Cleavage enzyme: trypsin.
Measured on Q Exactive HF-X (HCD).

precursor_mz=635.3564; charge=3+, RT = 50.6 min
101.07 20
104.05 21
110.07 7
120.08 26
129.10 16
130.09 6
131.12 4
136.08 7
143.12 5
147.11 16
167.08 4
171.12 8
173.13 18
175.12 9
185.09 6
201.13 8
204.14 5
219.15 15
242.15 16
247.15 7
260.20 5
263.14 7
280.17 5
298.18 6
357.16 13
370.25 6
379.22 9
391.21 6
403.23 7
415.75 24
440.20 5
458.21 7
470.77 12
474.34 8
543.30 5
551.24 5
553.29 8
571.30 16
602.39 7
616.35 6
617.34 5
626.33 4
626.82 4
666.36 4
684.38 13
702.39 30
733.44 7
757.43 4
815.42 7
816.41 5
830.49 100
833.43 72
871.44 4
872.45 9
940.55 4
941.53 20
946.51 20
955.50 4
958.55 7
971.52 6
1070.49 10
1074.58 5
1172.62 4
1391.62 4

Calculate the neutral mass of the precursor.
In daltons, 1903.047, from (m/z − 1.00728) × 3.

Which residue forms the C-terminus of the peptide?
K (lysine).

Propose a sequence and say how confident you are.
KQLSTSGMIQPMQTLIK
P(correct): 0.99
Alternatives: none close

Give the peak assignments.
830.49 y7; 833.43 b8; 702.39 b7; 120.08 b2-H2O++; 415.75 y7++; 104.05 Imm-M; 941.53 y8-NH3; 946.51 b9; 101.07 Imm-Q; 173.13 int LS-CO; 129.10 y1-H2O; 242.15 int QL; 571.30 int PMQTL; 147.11 y1; 684.38 b7-H2O; 357.16 int QPM; 470.77 y8-H2O++; 201.13 int LS; 474.34 y4; 958.55 y8; 733.44 y6; 815.42 b8-H2O; 602.39 y5; 458.21 int PMQT; 130.09 y1-NH3; 370.25 b3; 1074.58 b10; 260.20 y2; 940.55 y8-H2O